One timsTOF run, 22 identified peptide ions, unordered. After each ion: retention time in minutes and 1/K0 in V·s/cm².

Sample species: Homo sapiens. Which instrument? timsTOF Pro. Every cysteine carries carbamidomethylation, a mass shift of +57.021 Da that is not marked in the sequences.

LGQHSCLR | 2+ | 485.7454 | 7.8 min | 0.845
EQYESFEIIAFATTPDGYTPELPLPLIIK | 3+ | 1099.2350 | 111.3 min | 1.082
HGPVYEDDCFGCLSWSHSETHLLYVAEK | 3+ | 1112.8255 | 68.6 min | 1.109
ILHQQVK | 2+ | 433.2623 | 3.1 min | 0.820
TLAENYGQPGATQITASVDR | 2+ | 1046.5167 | 52.0 min | 1.199
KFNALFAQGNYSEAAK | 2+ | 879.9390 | 45.9 min | 1.117
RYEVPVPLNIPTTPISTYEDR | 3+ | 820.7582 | 79.3 min | 0.968
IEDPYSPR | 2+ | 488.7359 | 31.6 min | 0.837
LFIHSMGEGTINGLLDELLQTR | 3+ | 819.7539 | 104.1 min | 0.955
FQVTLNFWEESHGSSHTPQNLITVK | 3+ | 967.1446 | 75.1 min | 1.107
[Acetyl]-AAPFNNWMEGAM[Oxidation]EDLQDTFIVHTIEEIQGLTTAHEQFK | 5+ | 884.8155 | 105.5 min | 1.070
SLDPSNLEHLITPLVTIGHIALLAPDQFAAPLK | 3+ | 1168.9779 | 110.6 min | 1.193
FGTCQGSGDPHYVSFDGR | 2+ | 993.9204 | 43.7 min | 1.132
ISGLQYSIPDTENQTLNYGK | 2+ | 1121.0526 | 65.6 min | 1.237
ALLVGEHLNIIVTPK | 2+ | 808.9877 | 67.4 min | 1.162
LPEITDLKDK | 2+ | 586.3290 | 42.6 min | 0.952
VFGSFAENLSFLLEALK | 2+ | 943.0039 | 111.7 min | 1.197
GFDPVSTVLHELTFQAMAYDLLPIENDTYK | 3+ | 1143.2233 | 113.9 min | 1.083
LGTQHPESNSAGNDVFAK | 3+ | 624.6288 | 30.6 min | 0.839
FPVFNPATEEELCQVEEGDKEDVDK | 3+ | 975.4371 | 73.3 min | 1.100
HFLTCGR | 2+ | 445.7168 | 17.6 min | 0.815
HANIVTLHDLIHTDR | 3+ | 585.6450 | 45.9 min | 0.910